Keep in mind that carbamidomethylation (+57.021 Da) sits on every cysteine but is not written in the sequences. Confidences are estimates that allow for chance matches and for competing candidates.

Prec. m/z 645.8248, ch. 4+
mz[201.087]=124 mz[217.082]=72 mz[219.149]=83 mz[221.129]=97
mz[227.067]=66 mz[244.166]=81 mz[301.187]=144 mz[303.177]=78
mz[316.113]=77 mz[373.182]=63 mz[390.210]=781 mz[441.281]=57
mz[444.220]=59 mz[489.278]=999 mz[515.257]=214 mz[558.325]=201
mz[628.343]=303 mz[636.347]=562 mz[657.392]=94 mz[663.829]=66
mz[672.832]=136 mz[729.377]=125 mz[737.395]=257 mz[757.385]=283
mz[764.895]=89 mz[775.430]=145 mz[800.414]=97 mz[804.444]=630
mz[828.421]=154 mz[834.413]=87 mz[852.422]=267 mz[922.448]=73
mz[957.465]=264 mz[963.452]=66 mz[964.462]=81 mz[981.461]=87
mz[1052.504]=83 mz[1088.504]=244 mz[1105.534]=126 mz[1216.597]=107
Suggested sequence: SRAEAIEAEMKQLAAEDTFVSQR (0.99)
PTMs: none | Elemental formula: C108H178N32O39S | Monoisotopic mass: 2579.2650 Da | Error: +2.0 ppm | Bonds covered: 18 of 22 | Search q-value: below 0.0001 | Species: Leishmania tarentolae | Precursor neutral mass: 2579.270 Da | Order not fixed by the main ion series: S1-E4, Q22-R23
Peak assignments:
mz,ion
489.278,y4
390.210,y3
636.347,y5
628.343,b6
757.385,b7
852.422,y7
957.465,b9
737.395,y6
1088.504,b10
515.257,b5
828.421,b8
672.832,b12++
1105.534,y10-H2O
729.377,b13++
201.087,internal-AE
1216.597,b11
800.414,b15++
764.895,b14++
834.413,y7-H2O
981.461,y8
1052.504,y9
964.462,b18-NH3++
303.177,y2
316.113,internal-AED
922.448,b17++
217.082,internal-DT
663.829,b12-H2O++
963.452,y8-H2O
373.182,y3-NH3
444.220,b4
441.281,internal-KQLA

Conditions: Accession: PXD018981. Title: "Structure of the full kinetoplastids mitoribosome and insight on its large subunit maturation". Species listed for the study: Leishmania tarentolae and Trypanosoma cruzi cruzi. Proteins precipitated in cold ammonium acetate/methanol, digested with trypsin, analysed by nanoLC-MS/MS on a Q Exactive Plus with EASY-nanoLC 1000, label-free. Enzymatic digestion was performed using trypsin.